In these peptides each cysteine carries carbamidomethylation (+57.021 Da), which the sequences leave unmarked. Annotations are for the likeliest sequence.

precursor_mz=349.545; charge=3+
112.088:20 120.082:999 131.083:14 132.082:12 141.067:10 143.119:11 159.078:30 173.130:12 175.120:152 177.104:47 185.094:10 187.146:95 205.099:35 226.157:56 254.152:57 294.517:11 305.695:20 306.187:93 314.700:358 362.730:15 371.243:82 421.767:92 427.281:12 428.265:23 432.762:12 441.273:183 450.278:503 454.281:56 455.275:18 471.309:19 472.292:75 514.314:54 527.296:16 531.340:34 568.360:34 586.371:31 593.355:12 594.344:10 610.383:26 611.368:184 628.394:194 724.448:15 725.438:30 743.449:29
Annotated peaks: y1 +R at 175.120, y4 +SLR at 531.340, y5 +P at 628.394, y5²⁺ at 314.700, y6²⁺ +L at 371.243, y7²⁺ +T at 421.767, y8²⁺ +G at 450.278, b2 +FG at 205.099, y3-NH3 at 427.281, y4-NH3 at 514.314, y5-H2O at 610.383, y5-NH3 at 611.368, y5-H2O²⁺ at 305.695, y5-NH3²⁺ at 306.187, y6-NH3 at 724.448, y6-NH3²⁺ at 362.730, y8-H2O²⁺ at 441.273, a2 at 177.104, internal GT-CO at 131.083, internal GT-H2O at 141.067, internal GT at 159.078, internal PS at 185.094, internal PSLR at 454.281, Imm-R-NH3 at 112.088, Imm-F at 120.082
Peptide: FGTLPSLRR (confidence 99%)
Monoisotopic mass: 1045.6033 Da; Explained intensity: 85%; Organism: Homo sapiens; Measured neutral mass: 1045.613 Da

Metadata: The material is from Homo sapiens. Fragmentation by HCD.